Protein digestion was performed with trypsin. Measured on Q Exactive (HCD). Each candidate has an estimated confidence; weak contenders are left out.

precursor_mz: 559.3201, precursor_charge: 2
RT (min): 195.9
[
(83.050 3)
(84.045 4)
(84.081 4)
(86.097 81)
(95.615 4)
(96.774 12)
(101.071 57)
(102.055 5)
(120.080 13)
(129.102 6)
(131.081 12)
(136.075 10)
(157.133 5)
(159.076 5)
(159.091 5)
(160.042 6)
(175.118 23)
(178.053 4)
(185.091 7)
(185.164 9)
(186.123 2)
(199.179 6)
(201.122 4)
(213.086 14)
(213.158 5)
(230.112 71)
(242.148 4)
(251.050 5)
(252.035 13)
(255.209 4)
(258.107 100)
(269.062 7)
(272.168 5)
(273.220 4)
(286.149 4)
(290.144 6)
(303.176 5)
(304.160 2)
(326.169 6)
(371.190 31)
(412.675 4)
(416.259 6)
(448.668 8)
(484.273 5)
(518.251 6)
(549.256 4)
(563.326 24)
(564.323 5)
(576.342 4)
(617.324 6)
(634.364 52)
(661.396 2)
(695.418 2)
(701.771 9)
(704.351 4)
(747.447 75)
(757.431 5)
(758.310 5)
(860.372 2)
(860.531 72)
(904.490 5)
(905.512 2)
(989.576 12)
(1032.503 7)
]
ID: [Carbamidomethyl]-AEILAFLQR (prob. 0.80); else something else (prob. 0.20)
Interpreted peaks: 84.045 -> immonium E-H2O | 86.097 -> immonium L/I | 101.071 -> a1 | 102.055 -> immonium E | 120.080 -> immonium F | 175.118 -> y1 | 230.112 -> a2 | 242.148 -> internal LQ | 258.107 -> b2 | 286.149 -> y2-NH3 | 303.176 -> y2 | 371.190 -> b3 | 416.259 -> y3 | 484.273 -> b4 | 563.326 -> y4 | 634.364 -> y5 | 747.447 -> y6 | 860.531 -> y7 | 989.576 -> y8